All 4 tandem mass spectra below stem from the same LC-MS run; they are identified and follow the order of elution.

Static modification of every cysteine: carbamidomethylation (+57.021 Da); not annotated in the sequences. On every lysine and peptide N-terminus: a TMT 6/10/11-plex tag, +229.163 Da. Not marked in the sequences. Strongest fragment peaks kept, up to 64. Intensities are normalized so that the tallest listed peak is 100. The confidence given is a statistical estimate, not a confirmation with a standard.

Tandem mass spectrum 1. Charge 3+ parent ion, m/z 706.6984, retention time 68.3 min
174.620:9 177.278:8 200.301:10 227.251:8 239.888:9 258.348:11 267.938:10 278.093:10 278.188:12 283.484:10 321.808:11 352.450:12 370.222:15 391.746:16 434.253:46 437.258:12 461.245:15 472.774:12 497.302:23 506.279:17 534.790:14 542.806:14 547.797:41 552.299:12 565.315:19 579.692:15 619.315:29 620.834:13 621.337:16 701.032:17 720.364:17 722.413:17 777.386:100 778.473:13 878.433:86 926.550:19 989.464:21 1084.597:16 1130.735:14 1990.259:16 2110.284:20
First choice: RGAPAGAGSGTQTGTGTGTGAR - 0.90
Elemental formula: C81[13C]4H145N30[15N]O32; Theoretical neutral mass: 2117.0776 Da; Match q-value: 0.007; Source protein: Tyrosine-protein phosphatase non-receptor type 18 (PTPN18, Q99952); Neutral mass: 2117.073 Da
Peak labels:
mz,ion
370.222,b6^2+
434.253,b8^2+
461.245,y5
497.302,b3-NH3
506.279,b10^2+
547.797,b11-H2O^2+
619.315,y7
620.834,b12^2+
621.337,b12^2+ isotope
701.032,precursor-NH3^3+
720.364,y8
722.413,b6-NH3
777.386,y9
878.433,y10
989.464,y11-NH3

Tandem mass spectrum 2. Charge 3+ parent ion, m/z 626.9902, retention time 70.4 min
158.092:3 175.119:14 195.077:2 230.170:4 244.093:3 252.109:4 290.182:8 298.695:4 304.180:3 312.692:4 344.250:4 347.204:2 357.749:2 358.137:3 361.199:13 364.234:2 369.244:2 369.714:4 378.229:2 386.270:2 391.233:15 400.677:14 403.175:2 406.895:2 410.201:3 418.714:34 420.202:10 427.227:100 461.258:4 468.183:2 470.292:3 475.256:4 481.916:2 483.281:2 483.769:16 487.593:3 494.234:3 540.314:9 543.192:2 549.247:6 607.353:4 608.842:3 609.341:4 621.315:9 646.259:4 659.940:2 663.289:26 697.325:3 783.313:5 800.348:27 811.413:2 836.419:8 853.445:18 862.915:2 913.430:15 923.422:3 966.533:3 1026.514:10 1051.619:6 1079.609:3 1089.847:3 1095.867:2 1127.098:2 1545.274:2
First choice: RTHNDIIHNENMR - 0.99
Elemental formula: C74[13C]4H128N27[15N]O24S; Theoretical neutral mass: 1877.9482 Da; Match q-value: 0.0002; Source protein: Ezrin (EZR, P15311); Neutral mass: 1877.949 Da
Peak labels:
mz,ion
158.092,y1-NH3
175.119,y1
230.170,intact tag
244.093,int(NE)
252.109,int(HN)
304.180,b3-NH3^2+
312.692,b3^2+
358.137,int(NEN)
361.199,b4-NH3^2+
364.234,int(IIH)
369.714,b4^2+
386.270,b1
400.677,y6^2+
403.175,y3-NH3
418.714,b5-NH3^2+
420.202,y3
427.227,b5^2+
468.183,int(THND)
470.292,b2-NH3
475.256,b6-NH3^2+
483.769,b6^2+
494.234,int(IHNE)
540.314,b7^2+
549.247,y4
607.353,b3-NH3
608.842,b8^2+
609.341,b8^2+ isotope
621.315,precursor-NH3^3+
646.259,y5-NH3
663.289,y5
783.313,y6-NH3
800.348,y6
836.419,b5-NH3
853.445,b5
913.430,y7
966.533,b6
1026.514,y8
1051.619,a7
1079.609,b7

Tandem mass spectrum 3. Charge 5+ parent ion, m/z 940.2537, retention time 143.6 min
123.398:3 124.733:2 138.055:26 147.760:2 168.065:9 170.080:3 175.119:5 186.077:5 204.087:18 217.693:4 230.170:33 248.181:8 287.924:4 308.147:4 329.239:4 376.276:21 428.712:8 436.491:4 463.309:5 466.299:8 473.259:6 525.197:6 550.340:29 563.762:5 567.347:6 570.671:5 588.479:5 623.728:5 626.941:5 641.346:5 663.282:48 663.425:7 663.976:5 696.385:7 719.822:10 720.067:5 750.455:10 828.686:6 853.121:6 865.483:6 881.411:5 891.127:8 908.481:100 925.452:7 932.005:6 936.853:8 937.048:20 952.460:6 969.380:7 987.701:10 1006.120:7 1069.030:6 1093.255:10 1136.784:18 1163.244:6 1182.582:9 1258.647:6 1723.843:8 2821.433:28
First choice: VHTECCHGDLLECADDRADLAKYICENQDSISSK - 0.90
Elemental formula: C186[13C]12H317N52[15N]3O68S4; Theoretical neutral mass: 4696.2234 Da; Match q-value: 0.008; Source protein: Albumin (ALB, P02768); Neutral mass: 4696.232 Da
Peak labels:
mz,ion
230.170,intact tag
329.239,b1
376.276,y1
428.712,b5^2+
463.309,y2
466.299,b2
550.340,y3
567.347,b3
663.282,b9^2+
663.425,y4
696.385,b4
719.822,b10^2+
750.455,y5
828.686,b19^3+
865.483,y6
891.127,y19^3+
936.853,precursor-NH3^5+
937.048,precursor-NH3^5+ isotope
1163.244,y26^3+

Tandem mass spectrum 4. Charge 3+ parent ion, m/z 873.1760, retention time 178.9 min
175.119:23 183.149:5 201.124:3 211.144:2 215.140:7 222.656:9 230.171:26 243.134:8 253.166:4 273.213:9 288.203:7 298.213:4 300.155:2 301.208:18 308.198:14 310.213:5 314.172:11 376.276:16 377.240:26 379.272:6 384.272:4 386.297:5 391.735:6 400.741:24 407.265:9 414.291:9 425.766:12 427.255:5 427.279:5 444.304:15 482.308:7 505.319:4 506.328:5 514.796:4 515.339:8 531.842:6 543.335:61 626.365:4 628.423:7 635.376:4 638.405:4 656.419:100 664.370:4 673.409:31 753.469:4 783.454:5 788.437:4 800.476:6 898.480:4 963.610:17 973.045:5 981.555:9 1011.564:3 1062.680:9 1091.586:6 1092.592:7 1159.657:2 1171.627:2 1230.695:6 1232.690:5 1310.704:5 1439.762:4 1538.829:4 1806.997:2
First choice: ALELPPLVVEGIELDQLDLRR - 0.99
Elemental formula: C115[13C]4H202N29[15N]O35; Theoretical neutral mass: 2616.5053 Da; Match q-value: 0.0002; Source protein: General transcription factor 3C polypeptide 3 (GTF3C3, Q9Y5Q9); Neutral mass: 2616.506 Da
Peak labels:
mz,ion
175.119,y1
183.149,int(LP-CO)
211.144,int(LP)
215.140,int(LE-CO)
222.656,y3^2+
230.171,intact tag
243.134,int(LE)
273.213,a1
300.155,int(EGI)
301.208,b1
308.198,int(LPP)
310.213,int(PLV)
386.297,a2
391.735,y6-H2O^2+
400.741,y6^2+
407.265,int(PPLV)
414.291,b2
427.279,y3-NH3
444.304,y3
514.796,y8^2+
515.339,a3
543.335,b3
628.423,a4
635.376,int(PPLVVE)
638.405,b4-H2O
656.419,b4
664.370,y11^2+
753.469,b5
783.454,y6-NH3
800.476,y6
898.480,y7-NH3
963.610,b7
973.045,y17-NH3^2+
981.555,y17^2+
1011.564,y8-NH3
1062.680,b8
1310.704,y11-NH3
1439.762,y12-NH3
1538.829,y13-NH3

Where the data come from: The sample was taken from Homo sapiens. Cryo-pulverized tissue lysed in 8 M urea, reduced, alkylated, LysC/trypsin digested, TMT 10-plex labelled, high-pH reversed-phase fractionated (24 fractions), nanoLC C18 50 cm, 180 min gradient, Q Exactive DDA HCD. The sample: material: lung tissue; clinical group: never-smoker lung adenocarcinoma without EGFR or ALK alteration; extract: tryptic peptides, high-pH reversed-phase fraction, global proteome; fraction: 21. Protease: trypsin. The peptide ions were fragmented by HCD; the mass spectrometer was Q Exactive.